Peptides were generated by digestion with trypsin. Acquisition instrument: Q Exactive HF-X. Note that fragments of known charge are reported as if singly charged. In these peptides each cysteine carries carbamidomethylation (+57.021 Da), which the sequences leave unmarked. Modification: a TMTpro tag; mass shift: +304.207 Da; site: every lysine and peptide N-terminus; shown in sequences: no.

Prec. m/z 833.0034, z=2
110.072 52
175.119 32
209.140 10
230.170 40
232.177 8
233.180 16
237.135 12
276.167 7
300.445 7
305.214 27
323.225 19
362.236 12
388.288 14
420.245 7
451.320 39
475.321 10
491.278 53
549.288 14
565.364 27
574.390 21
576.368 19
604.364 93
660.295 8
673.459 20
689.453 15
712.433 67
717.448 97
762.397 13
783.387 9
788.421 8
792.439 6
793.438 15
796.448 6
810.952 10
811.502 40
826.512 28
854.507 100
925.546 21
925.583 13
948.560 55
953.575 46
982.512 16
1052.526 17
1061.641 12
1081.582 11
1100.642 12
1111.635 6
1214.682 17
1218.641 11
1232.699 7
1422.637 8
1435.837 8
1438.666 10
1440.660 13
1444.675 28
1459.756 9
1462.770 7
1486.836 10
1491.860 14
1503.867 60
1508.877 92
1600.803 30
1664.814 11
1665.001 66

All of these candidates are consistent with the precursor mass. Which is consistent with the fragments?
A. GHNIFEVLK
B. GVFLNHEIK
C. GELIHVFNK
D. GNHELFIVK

Answer: C
A count of matched b and y ions gives 3 for A, 3 for B, 14 for C and 3 for D.

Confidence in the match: firm, 99%
Fragment assignments: immonium H = 110.072, int(HV-CO) = 209.140, int(HV) = 237.135, whole tag = 305.214, b1 = 362.236, y1 = 451.320, b2 = 491.278, y2 = 565.364, a3 = 576.368, b3 = 604.364, a4 = 689.453, y3 = 712.433, b4 = 717.448, y4 = 811.502, a5 = 826.512, b5 = 854.507, a6 = 925.583, y5 = 948.560, b6 = 953.575, y6 = 1061.641, b7 = 1100.642, b8 = 1214.682, parent = 1665.001